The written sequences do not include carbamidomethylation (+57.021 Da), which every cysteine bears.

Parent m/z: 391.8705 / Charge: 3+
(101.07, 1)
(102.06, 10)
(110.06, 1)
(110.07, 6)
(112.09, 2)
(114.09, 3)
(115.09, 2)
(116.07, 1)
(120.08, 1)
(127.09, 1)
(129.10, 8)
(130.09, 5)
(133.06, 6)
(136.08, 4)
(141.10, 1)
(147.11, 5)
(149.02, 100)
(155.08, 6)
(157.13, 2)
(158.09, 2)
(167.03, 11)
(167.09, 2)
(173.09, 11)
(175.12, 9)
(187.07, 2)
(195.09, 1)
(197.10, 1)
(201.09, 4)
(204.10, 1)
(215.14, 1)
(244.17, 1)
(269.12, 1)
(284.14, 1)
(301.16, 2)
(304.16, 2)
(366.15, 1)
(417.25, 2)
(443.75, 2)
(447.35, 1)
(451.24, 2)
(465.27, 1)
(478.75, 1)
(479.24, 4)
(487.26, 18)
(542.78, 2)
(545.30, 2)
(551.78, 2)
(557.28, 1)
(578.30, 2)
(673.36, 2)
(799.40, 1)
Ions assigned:
| m/z | ion |
|---|---|
| 175.12 | y1 +R |
| 304.16 | y2 +E |
| 417.25 | y3 +L |
| 545.30 | y4 +Q |
| 673.36 | y5 +Q |
| 443.75 | y7++ +GR |
| 487.26 | y8++ +S |
| 551.78 | y9++ +E |
| 201.09 | b2 +AE |
| 158.09 | y1-NH3 |
| 478.75 | y8-NH3++ |
| 542.78 | y9-H2O++ |
| 173.09 | a2 |
| 301.16 | int(SGR) |
| 101.07 | immonium Q |
| 102.06 | immonium E |
| 112.09 | immonium R-NH3 |
Candidate: AESGRQQLER - 0.99
Explained intensity: 28%; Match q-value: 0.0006; Protein: Myosin-14 (Myh14, Q6URW6)

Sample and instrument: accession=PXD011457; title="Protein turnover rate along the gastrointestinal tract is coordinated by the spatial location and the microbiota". The sample originates from Mus musculus. The sample: treatment: germ-free. Protein cleavage by trypsin. Fragmentation by HCD.